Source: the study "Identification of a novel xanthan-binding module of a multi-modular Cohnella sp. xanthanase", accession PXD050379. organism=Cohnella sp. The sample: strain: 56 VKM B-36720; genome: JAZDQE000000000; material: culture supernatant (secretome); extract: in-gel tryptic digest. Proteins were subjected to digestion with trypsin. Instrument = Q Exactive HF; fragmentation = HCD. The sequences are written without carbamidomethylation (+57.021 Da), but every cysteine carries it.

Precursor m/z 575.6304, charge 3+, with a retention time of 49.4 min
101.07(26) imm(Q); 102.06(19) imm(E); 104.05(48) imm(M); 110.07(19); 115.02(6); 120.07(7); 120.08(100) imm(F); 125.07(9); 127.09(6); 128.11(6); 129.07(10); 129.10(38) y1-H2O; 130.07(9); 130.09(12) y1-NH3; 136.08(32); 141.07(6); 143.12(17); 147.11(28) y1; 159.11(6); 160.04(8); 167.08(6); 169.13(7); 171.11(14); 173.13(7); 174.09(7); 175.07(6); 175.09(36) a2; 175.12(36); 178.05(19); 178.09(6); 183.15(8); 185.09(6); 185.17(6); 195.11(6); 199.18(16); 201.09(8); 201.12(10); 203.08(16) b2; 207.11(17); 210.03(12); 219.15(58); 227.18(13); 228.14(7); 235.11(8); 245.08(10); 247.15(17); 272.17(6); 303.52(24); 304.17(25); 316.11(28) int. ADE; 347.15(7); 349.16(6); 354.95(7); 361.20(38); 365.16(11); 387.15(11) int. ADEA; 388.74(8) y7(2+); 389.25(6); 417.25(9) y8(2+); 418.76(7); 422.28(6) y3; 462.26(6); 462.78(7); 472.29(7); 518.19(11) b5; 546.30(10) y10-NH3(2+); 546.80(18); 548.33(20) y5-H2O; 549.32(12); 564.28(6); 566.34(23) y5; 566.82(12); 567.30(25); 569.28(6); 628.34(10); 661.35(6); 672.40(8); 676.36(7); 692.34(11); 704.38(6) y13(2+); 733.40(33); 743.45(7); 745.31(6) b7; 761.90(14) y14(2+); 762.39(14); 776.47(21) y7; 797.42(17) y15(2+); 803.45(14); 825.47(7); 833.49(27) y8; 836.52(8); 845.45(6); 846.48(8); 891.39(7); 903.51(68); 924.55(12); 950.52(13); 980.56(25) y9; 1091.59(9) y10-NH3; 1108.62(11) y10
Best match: MADEAVQFGPIGSFKK (confident)
Mods: none | Chemical formula: C78H121N19O23S | Observed mass: 1723.869 Da
Another precursor seems to contribute: FVGLGQPIYR, 2+, precursor 575.33. Ions: 175.12: y1 | 247.15: b2 | 304.17: b3 | 733.40: y6 | 846.48: y7 | 903.51: y8